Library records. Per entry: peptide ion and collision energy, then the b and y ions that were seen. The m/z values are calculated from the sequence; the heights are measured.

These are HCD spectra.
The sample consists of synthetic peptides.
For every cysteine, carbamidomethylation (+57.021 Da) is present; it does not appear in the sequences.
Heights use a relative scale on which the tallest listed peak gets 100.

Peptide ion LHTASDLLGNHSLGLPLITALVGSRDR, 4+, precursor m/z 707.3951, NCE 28
[175.1190] 14.6 = y1; [251.1503] 94.5 = b2; [352.1979] 12.7 = b3; [580.2964] 5.5 = b11 2+; [590.3005] 3.6 = y5; [602.3513] 7.3 = y17 3+; [623.8124] 3.6 = b12 2+; [625.2940] 3.6 = b6; [640.3655] 3.6 = y18 3+; [649.3830] 12.7 = y12 2+
[659.3727] 7.3 = y19 3+; [680.3544] 5.5 = b13 2+; [697.0674] 5.5 = y20 3+; [713.4038] 1.8 = b21 3+; [734.4357] 21.8 = y14 2+; [734.7621] 12.7 = y21 3+; [738.3781] 5.5 = b7; [765.4072] 10.9 = b15 2+; [773.1044] 1.8 = y22 3+; [790.9778] 18.2 = y15 2+
[802.1151] 14.6 = y23 3+; [802.4530] 18.2 = y7; [825.7941] 25.5 = y24 3+; [834.4938] 30.9 = y16 2+; [851.4622] 7.3 = b8; [859.4767] 100.0 = y25 3+; [870.4756] 5.5 = b17 2+; [903.0233] 10.9 = y17 2+; [908.4836] 5.5 = b9; [960.0447] 3.6 = y18 2+
[988.5554] 16.4 = y19 2+; [1022.5266] 3.6 = b10; [1045.0974] 1.8 = y20 2+

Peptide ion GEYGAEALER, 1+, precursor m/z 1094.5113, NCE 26
[175.1190] 100.0 = y1; [304.1616] 5.0 = y2; [417.2456] 5.0 = y3; [488.2827] 78.0 = y4; [607.2358] 6.0 = b6; [617.3253] 4.0 = y5; [678.2729] 19.0 = b7; [688.3624] 4.0 = y6; [745.3839] 6.0 = y7; [791.3570] 14.0 = b8
[908.4472] 97.0 = y8; [920.3996] 10.0 = b9

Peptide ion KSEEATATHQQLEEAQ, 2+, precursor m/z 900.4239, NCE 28
[147.0764] 5.0 = y1; [216.1343] 4.0 = b2; [218.1135] 3.0 = y2; [345.1768] 3.0 = b3; [347.1561] 2.0 = y3; [474.2195] 6.0 = b4; [542.2569] 8.0 = y9 2+; [545.2566] 6.0 = b5; [606.2862] 26.0 = b11 2+; [628.2993] 5.0 = y11 2+
[646.3043] 5.0 = b6; [662.8282] 32.0 = b12 2+; [717.3414] 15.0 = y6; [727.3495] 51.0 = b13 2+; [791.8708] 72.0 = b14 2+; [818.3890] 22.0 = b8; [827.3893] 100.0 = b15 2+; [836.3765] 3.0 = y15 2+; [845.4000] 2.0 = y7; [955.4479] 12.0 = b9
[982.4589] 9.0 = y8; [1083.5065] 14.0 = y9; [1154.5437] 6.0 = y10; [1211.5651] 7.0 = b11; [1255.5913] 3.0 = y11; [1324.6492] 7.0 = b12; [1453.6918] 3.0 = b13

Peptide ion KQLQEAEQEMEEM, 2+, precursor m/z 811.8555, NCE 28
[150.0583] 68.5 = y1; [257.1608] 7.4 = b2; [279.1009] 35.2 = y2; [370.2449] 18.5 = b3; [408.1435] 16.7 = y3; [414.2165] 7.4 = b7 2+; [478.2458] 16.7 = b8 2+; [498.3035] 22.2 = b4; [539.1840] 14.8 = y4; [542.7671] 77.8 = b9 2+
[608.2874] 16.7 = b10 2+; [627.3461] 31.5 = b5; [668.2266] 5.6 = y5; [672.8087] 24.1 = b11 2+; [698.3832] 37.0 = b6; [737.3300] 13.0 = b12 2+; [796.2852] 7.4 = y6; [827.4258] 51.9 = b7; [955.4843] 44.4 = b8; [1084.5270] 100.0 = b9
[1215.5674] 44.4 = b10; [1344.6100] 42.6 = b11; [1473.6526] 3.7 = b12

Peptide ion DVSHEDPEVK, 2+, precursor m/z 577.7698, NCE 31
[147.1128] 62.0 = y1; [215.1026] 13.0 = b2; [246.1812] 59.0 = y2; [427.2061] 32.0 = y7 2+; [439.1936] 11.0 = b4; [470.7222] 55.0 = y8 2+; [472.2766] 100.0 = y4; [520.2563] 71.0 = y9 2+; [568.2361] 18.0 = b5; [587.3035] 8.0 = y5
[683.2631] 78.0 = b6; [716.3461] 17.0 = y6; [853.4050] 11.0 = y7; [909.3585] 44.0 = b8; [940.4371] 24.0 = y8; [1008.4269] 11.0 = b9

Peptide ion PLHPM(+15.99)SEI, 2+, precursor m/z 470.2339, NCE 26
[132.1019] 63.0 = y1; [211.1441] 4.0 = b2; [296.6492] 10.0 = b5 2+; [340.1653] 16.0 = b6 2+; [348.2030] 43.0 = b3; [404.6866] 89.0 = b7 2+; [592.2647] 44.0 = y5; [679.3232] 23.0 = b6; [808.3658] 100.0 = b7

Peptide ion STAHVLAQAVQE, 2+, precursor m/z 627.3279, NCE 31
[148.0604] 11.0 = y1; [276.1190] 63.0 = y2; [340.6899] 1.0 = b7 2+; [375.1874] 8.0 = y3; [397.1830] 13.0 = b4; [404.7192] 29.0 = b8 2+; [440.2378] 44.0 = b9 2+; [446.2245] 3.0 = y4; [489.7720] 4.0 = b10 2+; [496.2514] 32.0 = b5
[574.2831] 1.0 = y5; [609.3355] 27.0 = b6; [680.3726] 27.0 = b7; [808.4312] 39.0 = b8; [879.4683] 100.0 = b9; [978.5367] 42.0 = b10; [1106.5953] 2.0 = b11

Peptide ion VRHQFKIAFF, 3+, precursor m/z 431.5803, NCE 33
[166.0863] 100.0 = y1; [256.1768] 10.6 = b2; [261.1508] 6.4 = b4 2+; [313.1547] 8.5 = y2; [334.6850] 2.1 = b5 2+; [393.2357] 12.8 = b3; [398.7325] 14.9 = b6 2+; [455.2745] 12.8 = b7 2+; [490.7931] 23.4 = b8 2+; [521.2943] 10.6 = b4
[564.3273] 4.3 = b9 2+; [597.3326] 2.1 = y9 2+; [668.3627] 25.5 = b5; [796.4576] 10.6 = b6

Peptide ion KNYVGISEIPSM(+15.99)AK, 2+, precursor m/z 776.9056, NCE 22
[147.1128] 7.0 = y1; [218.1499] 7.0 = y2; [243.1452] 15.1 = b2; [365.1853] 2.3 = y3; [406.2085] 18.6 = b3; [452.2173] 5.8 = y4; [505.2769] 43.0 = b4; [549.2701] 100.0 = y5; [562.2984] 8.1 = b5; [662.3542] 22.1 = y6
[675.3824] 45.3 = b6; [703.8528] 3.5 = b13 2+; [712.8582] 15.1 = y13 2+; [762.4145] 11.6 = b7; [791.3968] 11.6 = y7; [878.4288] 59.3 = y8; [891.4570] 16.3 = b8; [991.5129] 11.6 = y9; [1004.5411] 54.6 = b9; [1048.5343] 70.9 = y10
[1147.6028] 20.9 = y11; [1310.6660] 14.0 = y12; [1335.6613] 3.5 = b12; [1406.6985] 4.7 = b13; [1424.7090] 22.1 = y13

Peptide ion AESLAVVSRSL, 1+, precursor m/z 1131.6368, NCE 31
[288.1190] 8.9 = b3; [401.2031] 11.4 = b4; [472.2402] 46.8 = b5; [571.3086] 49.4 = b6; [660.4039] 8.9 = y6; [670.3770] 15.2 = b7; [844.5251] 10.1 = y8; [913.5101] 50.6 = b9; [931.5571] 100.0 = y9; [1000.5422] 13.9 = b10

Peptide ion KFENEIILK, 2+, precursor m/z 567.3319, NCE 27
[147.1128] 35.0 = y1; [260.1969] 37.0 = y2; [276.1707] 8.0 = b2; [373.2809] 11.0 = y3; [381.1951] 4.0 = b6 2+; [405.2133] 5.0 = b3; [437.7371] 2.0 = b7 2+; [486.3650] 6.0 = y4; [503.2844] 3.0 = y8 2+; [615.4076] 4.0 = y5
[648.2988] 10.0 = b5; [729.4505] 14.0 = y6; [761.3828] 27.0 = b6; [858.4931] 51.0 = y7; [874.4669] 54.0 = b7; [987.5510] 30.0 = b8; [1005.5615] 100.0 = y8

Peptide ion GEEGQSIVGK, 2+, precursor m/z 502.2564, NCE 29
[147.1128] 15.0 = y1; [187.0713] 100.0 = b2; [204.1343] 77.0 = y2; [303.2027] 58.0 = y3; [316.1139] 9.0 = b3; [373.1354] 2.0 = b4; [416.2867] 11.0 = y4; [503.3188] 39.0 = y5; [631.3774] 10.0 = y6; [688.3988] 80.0 = y7
[817.4414] 83.0 = y8

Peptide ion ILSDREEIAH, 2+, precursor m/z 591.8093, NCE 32
[156.0768] 100.0 = y1; [227.1139] 26.0 = y2; [227.1754] 6.0 = b2; [340.1979] 4.0 = y3; [377.6957] 4.0 = y6 2+; [422.2140] 2.0 = b7 2+; [478.7253] 4.0 = y8 2+; [535.2673] 13.0 = y9 2+; [585.3355] 2.0 = b5; [714.3781] 2.0 = b6
[754.3842] 3.0 = y6; [843.4207] 38.0 = b7; [869.4112] 3.0 = y7; [1027.5419] 87.0 = b9; [1069.5272] 12.0 = y9

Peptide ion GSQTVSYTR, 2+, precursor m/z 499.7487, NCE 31
[145.0608] 8.0 = b2; [175.1190] 8.0 = y1; [273.1194] 4.0 = b3; [276.1666] 9.0 = y2; [374.1670] 8.0 = b4; [439.2299] 16.0 = y3; [473.2354] 3.0 = b5; [526.2620] 100.0 = y4; [625.3304] 54.0 = y5; [726.3781] 72.0 = y6
[854.4366] 8.0 = y7